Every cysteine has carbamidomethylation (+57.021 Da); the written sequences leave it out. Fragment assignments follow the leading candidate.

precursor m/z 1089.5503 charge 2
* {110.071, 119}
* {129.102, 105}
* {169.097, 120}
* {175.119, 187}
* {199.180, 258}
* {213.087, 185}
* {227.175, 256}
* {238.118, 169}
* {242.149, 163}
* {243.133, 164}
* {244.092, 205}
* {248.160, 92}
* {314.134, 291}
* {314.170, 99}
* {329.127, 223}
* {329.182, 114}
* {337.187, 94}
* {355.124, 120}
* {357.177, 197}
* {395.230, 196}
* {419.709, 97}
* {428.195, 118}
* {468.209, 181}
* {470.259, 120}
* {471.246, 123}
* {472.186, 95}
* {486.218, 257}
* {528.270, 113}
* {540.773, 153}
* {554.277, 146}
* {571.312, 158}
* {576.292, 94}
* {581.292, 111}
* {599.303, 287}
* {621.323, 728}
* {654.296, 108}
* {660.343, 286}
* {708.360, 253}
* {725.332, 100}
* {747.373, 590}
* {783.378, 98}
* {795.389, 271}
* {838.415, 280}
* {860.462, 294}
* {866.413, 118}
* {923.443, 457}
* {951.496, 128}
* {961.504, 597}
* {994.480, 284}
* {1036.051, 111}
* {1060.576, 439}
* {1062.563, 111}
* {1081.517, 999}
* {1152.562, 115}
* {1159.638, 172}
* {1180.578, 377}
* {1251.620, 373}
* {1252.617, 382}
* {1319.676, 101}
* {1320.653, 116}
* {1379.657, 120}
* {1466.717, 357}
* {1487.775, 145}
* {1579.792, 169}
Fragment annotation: y1-H2O at 129.102, a2 at 199.180, b2 at 227.175, internal-GAL at 242.149, internal-LE at 243.133, internal-DGA at 244.092, y2 at 248.160, internal-SPE at 314.134, internal-LSQ at 329.182, internal-DGAL at 357.177, y3 at 395.230, b4 at 471.246, b5 at 528.270, a6 at 571.312, b6-H2O at 581.292, b6 at 599.303, y5 at 621.323, y6 at 708.360, y7 at 795.389, y8 at 866.413, y9 at 923.443, y10 at 994.480, y11 at 1081.517, y12 at 1180.578, y13 at 1251.620, y13 13C at 1252.617, y14 at 1379.657, y15 at 1466.717, y16 at 1579.792
Top candidate: LLEDGALSQAVSAGASSPEFTK [almost certain]
Molecular formula: C94H152N24O35
Calculated monoisotopic mass: 2177.0852 Da
Precursor error: +0.4 ppm
Backbone bonds with an ion: 17 of 21
Protein: Protein FAM98A (FAM98A, Q8NCA5)
Protein positions: 23-44
Species: Homo sapiens

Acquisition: The biological source of the sample is Homo sapiens. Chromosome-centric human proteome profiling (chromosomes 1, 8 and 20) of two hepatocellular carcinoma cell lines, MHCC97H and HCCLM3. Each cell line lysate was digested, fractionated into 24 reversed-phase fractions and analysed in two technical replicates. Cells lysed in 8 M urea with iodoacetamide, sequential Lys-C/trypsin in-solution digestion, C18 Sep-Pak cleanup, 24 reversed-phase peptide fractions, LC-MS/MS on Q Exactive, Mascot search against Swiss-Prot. The sample: run type: fraction series; strain: HCCLM3; material: cells; health: hepatocellular carcinoma; method: Q Exactive, data-dependent LC-MS/MS. Fragment ions were generated by HCD.